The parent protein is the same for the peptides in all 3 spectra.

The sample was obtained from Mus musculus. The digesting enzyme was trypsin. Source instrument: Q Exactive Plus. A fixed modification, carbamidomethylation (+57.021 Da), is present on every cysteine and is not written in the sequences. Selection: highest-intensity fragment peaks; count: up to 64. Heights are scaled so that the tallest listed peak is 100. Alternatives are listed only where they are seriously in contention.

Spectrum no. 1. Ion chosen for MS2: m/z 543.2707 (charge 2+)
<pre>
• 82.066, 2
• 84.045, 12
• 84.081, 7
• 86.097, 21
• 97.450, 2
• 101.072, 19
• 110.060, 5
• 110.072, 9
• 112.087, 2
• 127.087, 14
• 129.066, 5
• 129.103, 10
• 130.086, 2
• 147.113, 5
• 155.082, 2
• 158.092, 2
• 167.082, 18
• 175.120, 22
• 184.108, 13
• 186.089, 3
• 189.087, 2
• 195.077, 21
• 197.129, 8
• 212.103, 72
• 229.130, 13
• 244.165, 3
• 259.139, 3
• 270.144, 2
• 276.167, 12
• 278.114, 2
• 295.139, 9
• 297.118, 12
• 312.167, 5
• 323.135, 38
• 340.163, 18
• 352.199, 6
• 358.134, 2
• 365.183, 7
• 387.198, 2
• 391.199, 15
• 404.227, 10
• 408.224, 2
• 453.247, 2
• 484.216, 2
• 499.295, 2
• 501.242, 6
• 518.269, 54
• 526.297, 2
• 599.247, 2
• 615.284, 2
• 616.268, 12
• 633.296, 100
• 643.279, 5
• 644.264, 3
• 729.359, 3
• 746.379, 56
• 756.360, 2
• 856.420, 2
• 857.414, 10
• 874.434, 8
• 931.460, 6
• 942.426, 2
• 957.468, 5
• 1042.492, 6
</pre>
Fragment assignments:
ion	m/z
Q-NH3 immonium	84.045
L/I immonium	86.097
Q immonium	101.072
R-NH3 immonium	112.087
a1	127.087
b1	155.082
y1-NH3	158.092
y1	175.120
a2	184.108
int GQ	186.089
b2-NH3	195.077
b2	212.103
y2-NH3	259.139
y2	276.167
a3	312.167
b3-NH3	323.135
b3	340.163
int DNQ	358.134
y6-NH3++	365.183
y3-NH3	387.198
y3	404.227
b4	453.247
y4-NH3	501.242
y4	518.269
y5-H2O	615.284
y5-NH3	616.268
y5	633.296
y6-NH3	729.359
y6	746.379
y7-NH3	857.414
y7	874.434
y8	931.460
Candidate: (+26)-QGQIDNQTR (0.90)

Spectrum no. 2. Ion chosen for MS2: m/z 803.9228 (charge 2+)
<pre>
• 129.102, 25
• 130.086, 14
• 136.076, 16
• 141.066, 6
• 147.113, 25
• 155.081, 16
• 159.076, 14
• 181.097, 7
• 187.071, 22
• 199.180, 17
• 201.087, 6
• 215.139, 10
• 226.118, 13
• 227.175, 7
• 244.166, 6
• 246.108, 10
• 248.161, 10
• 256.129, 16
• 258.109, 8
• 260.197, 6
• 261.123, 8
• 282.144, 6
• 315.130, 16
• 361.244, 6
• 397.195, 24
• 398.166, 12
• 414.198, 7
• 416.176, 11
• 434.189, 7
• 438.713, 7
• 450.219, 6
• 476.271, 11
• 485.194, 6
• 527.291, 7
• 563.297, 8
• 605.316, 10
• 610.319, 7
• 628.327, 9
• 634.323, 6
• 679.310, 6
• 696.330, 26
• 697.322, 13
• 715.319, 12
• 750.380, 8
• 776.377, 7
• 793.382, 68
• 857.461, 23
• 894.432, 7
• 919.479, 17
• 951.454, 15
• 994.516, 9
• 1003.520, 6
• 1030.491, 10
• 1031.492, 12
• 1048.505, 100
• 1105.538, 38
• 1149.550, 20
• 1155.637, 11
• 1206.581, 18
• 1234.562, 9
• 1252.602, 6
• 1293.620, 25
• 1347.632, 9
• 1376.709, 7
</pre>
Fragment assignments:
ion	m/z
y1-H2O	129.102
y1-NH3	130.086
y1	147.113
a2	199.180
b2	227.175
y2	260.197
b6	750.380
y7	857.461
y8	994.516
b10	1234.562
y10	1252.602
b11	1347.632
Candidate: LIQEQ(deam)HPEEELIK (0.90); or LIQ(deam)EQHPEEELIK (0.05)

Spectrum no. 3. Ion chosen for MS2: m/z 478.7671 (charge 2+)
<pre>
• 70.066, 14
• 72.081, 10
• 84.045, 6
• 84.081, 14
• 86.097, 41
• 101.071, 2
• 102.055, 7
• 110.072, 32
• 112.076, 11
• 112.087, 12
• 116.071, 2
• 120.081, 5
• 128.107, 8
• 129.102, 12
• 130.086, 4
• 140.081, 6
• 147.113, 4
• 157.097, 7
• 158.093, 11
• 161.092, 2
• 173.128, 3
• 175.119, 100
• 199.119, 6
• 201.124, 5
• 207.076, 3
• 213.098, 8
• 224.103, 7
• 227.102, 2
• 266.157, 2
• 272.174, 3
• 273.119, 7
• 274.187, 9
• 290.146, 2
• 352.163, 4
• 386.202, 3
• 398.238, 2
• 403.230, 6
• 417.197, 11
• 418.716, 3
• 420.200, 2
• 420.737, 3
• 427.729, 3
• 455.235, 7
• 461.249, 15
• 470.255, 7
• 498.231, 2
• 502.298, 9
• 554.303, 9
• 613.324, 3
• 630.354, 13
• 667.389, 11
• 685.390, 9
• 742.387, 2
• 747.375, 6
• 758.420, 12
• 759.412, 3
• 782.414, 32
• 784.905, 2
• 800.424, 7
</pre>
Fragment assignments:
ion	m/z
V immonium	72.081
Q-NH3 immonium	84.045
L/I immonium	86.097
Q immonium	101.071
R-NH3 immonium	112.087
y1-NH3	158.093
y1	175.119
b1	199.119
y2-NH3	273.119
y2	290.146
y3-NH3	386.202
y3	403.230
b3	455.235
prec-NH3++	470.255
y4	502.298
b4	554.303
y5-NH3	613.324
y5	630.354
b5	667.389
y6	758.420
b6	782.414
Candidate: (ac)-RQQVLDR (0.85)

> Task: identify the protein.
Spectrin alpha chain, non-erythrocytic 1 (Sptan1, P16546).